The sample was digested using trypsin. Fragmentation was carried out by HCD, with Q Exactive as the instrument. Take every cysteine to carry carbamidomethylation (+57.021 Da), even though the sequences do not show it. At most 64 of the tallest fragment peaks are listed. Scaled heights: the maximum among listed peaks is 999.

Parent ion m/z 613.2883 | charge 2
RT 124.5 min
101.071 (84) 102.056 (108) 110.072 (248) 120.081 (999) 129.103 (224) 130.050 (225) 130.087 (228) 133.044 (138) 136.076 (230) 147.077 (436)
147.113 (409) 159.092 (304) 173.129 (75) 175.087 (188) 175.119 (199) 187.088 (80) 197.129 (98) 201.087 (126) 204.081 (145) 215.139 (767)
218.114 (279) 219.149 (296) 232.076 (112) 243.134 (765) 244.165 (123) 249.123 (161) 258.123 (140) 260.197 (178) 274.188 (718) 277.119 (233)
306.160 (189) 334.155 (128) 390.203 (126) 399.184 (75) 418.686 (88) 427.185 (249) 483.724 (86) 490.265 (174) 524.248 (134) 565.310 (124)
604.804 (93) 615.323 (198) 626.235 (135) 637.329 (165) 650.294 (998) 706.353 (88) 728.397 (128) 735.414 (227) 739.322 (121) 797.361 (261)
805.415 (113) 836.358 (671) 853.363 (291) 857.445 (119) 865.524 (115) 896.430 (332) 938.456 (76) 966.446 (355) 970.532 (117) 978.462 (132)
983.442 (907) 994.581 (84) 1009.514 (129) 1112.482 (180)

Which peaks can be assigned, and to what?
102.056 E immonium, 120.081 F immonium, 133.044 C(cam) immonium, 159.092 W immonium, 175.119 y1, 215.139 a2, 243.134 b2, 249.123 internal EF-CO, 274.188 y2, 277.119 internal EF, 306.160 internal FW-CO, 334.155 internal FW, 390.203 b3, 418.686 y6++, 490.265 y4, 650.294 y5, 983.442 y7, 1112.482 y8

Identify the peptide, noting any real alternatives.
LEFWCTDVR, near certain, 99%

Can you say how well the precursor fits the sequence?
m/z calculated: 613.2871. Resulting error: +1.9 ppm.